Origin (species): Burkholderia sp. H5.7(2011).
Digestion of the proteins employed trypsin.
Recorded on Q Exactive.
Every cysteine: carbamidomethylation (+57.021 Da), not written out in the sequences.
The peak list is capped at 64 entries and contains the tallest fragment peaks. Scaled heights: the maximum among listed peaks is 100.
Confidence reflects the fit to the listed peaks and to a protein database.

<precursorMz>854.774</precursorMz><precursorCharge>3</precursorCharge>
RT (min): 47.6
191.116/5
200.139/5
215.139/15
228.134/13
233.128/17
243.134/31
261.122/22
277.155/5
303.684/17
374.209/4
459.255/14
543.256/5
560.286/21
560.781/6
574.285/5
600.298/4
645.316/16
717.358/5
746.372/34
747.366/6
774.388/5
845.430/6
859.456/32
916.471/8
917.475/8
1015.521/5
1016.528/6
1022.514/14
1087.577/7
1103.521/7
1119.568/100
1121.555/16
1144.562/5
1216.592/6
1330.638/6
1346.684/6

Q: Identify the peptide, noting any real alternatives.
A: IELSSSQQTEINLPYITADASGPK
Chance of being right: 99%

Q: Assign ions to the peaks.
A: internal-IN-CO at 200.139, a2+ at 215.139, internal-IN at 228.134, internal-PY-CO at 233.128, b2+ at 243.134, internal-PY at 261.122, internal-YI at 277.155, internal-LPY at 374.209, y5+ at 459.255, y11++ at 560.286, y6+ at 574.285, y7+ at 645.316, y8+ at 746.372, y16++ at 845.430, y9+ at 859.456, y10+ at 1022.514, b10+ at 1103.521, y11+ at 1119.568, b11+ at 1216.592, b12+ at 1330.638, y13+ at 1346.684

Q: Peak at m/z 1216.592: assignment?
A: m/z 1216.592: b11+, the first 11 residues (IELSSSQQTEI), charge 1+.